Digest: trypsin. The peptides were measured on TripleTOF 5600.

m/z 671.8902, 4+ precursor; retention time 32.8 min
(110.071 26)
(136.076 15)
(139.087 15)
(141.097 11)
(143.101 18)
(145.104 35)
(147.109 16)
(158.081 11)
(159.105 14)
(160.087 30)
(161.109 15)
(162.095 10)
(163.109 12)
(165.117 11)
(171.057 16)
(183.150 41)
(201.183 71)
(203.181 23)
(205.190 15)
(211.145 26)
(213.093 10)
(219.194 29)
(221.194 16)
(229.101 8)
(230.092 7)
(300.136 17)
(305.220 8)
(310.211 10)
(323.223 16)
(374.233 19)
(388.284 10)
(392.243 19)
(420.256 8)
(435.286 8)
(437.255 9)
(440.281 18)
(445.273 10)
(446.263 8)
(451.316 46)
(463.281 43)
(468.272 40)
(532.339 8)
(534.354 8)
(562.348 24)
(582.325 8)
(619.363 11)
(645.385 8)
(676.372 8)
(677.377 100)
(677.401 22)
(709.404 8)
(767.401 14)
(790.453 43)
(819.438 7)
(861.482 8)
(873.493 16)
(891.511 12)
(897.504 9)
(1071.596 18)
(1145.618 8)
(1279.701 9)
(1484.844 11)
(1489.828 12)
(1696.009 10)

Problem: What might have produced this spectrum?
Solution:
1. [iTRAQ8plex]-SAVDLTPIVVEDK[iTRAQ8plex]EEK[iTRAQ8plex], 0.99

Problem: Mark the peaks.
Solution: {"451.316": "y1", "709.404": "y3", "1484.844": "y7", "392.243": "b1", "463.281": "b2", "562.348": "b3", "677.377": "b4", "790.453": "b5", "891.511": "b6", "445.273": "b2-H2O", "873.493": "b6-H2O", "435.286": "a2", "534.354": "a3", "310.211": "int(PIV)"}